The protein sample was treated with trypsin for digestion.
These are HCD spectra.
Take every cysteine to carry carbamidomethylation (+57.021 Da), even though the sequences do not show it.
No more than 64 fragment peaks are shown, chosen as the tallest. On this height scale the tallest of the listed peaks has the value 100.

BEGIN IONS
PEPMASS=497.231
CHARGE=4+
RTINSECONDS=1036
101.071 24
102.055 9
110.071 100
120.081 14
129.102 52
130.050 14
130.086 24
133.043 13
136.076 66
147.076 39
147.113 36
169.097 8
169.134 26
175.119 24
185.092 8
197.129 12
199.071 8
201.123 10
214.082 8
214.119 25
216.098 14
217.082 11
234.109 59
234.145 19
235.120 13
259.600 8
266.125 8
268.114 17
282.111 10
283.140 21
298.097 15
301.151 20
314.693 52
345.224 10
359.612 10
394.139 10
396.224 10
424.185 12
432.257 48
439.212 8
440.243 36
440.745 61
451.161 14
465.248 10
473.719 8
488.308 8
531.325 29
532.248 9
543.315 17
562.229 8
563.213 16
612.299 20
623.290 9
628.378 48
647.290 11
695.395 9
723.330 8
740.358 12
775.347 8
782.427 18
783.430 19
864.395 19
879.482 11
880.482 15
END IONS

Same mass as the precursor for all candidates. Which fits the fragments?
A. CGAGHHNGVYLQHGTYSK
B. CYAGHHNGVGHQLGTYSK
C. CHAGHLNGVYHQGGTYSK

CHAGHLNGVYHQGGTYSK (C).

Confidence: confident
Fragment annotation: 147.113 y1 | 234.145 y2 | 612.299 y6 | 740.358 y7 | 439.212 y8++ | 298.097 b2 | 563.213 b5 | 282.111 b5++ | 424.185 b8++ | 473.719 b9++ | 129.102 y1-H2O | 130.086 y1-NH3 | 723.330 y7-NH3 | 647.290 y12-NH3++ | 133.043 a1 | 216.098 int. GGT | 266.125 int. HAG | 101.071 imm(Q) | 110.071 imm(H) | 136.076 imm(Y)